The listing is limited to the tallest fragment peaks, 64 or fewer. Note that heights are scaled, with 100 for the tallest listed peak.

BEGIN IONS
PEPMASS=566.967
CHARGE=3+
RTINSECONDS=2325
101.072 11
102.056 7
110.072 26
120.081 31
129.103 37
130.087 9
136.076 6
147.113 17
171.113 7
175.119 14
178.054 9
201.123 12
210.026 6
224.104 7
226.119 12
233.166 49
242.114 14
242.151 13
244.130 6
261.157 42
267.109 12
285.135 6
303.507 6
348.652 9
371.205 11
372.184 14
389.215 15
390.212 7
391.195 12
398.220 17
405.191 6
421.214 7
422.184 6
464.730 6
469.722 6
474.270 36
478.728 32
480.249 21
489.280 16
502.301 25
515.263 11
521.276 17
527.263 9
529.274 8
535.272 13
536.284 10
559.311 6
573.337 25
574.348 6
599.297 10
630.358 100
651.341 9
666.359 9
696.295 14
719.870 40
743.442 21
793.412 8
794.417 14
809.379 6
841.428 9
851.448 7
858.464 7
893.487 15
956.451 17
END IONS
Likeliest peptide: LFHEKDADLGALQNK, high, 99%
Modified residues: none | Elemental formula: C75H119N21O24 | Matched intensity: 70% | Bonds covered: 12 of 14 | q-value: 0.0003 | Measured neutral mass: 1697.879 Da | Residues the ladder does not order: K5-A7
Explained peaks: 147.113 (y1); 389.215 (y3); 502.301 (y4); 573.337 (y5); 630.358 (y6); 743.442 (y7); 858.464 (y8); 651.341 (y12++); 480.249 (y13+++); 793.412 (y14++); 529.274 (y14+++); 261.157 (b2); 398.220 (b3); 527.263 (b4); 841.428 (b7); 421.214 (b7++); 956.451 (b8); 478.728 (b8++); 535.272 (b9++); 599.297 (b11++); 719.870 (b13++); 129.103 (y1-H2O); 130.087 (y1-NH3); 244.130 (y2-NH3); 371.205 (y3-H2O); 372.184 (y3-NH3); 469.722 (b8-H2O++); 233.166 (a2); 171.113 (internal-LG); 242.151 (internal-LQ); 267.109 (internal-HE); 285.135 (internal-FH); 101.072 (imm(Q)); 102.056 (imm(E)); 110.072 (imm(H)); 120.081 (imm(F))

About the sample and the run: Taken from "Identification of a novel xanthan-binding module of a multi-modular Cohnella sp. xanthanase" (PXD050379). In terms of species, the sample is from Cohnella sp. Experimental condition: strain: 56 VKM B-36720; genome: JAZDQE000000000; material: culture supernatant (secretome); extract: in-gel tryptic digest. Protease used: trypsin. Acquisition: HCD on Q Exactive HF.